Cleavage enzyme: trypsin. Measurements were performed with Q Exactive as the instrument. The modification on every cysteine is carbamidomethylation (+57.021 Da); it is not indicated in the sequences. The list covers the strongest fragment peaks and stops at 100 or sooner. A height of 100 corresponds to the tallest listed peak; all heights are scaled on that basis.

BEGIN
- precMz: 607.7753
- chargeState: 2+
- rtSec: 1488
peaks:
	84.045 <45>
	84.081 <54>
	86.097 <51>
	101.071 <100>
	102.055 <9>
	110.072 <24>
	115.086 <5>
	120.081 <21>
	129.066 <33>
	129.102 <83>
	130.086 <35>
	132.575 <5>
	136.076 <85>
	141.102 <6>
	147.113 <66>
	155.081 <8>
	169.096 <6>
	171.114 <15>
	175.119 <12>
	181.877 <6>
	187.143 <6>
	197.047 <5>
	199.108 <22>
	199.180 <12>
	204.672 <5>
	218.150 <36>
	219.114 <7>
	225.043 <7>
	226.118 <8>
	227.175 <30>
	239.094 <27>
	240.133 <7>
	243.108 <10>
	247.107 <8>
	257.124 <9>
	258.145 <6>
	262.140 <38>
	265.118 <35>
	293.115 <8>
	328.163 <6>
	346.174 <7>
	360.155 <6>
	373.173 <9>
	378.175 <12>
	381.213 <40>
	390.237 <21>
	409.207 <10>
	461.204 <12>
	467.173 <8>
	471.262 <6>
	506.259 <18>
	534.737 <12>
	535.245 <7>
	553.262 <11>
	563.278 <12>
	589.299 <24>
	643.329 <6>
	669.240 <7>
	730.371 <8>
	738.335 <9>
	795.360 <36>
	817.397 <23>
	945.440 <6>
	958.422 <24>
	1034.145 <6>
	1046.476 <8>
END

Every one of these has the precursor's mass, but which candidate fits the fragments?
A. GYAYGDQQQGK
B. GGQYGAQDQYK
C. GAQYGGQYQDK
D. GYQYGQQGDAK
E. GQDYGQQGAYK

C. b and y ions with a match: 1 for A, 3 for B, 8 for C, 2 for D and 2 for E.

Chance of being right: 99%
Annotation: imm. Q-NH3 = 84.045, imm. K-NH3 = 84.081, a2 = 101.071, b2 = 129.066, y1-H2O = 129.102, y1-NH3 = 130.086, imm. Y = 136.076, y1 = 147.113, internal GGQ = 243.108, b3 = 257.124, y2 = 262.140, y3-NH3 = 373.173, y9-H2O²⁺ = 534.737, y4-H2O = 535.245, y4 = 553.262, y6 = 738.335, y7 = 795.360, y8 = 958.422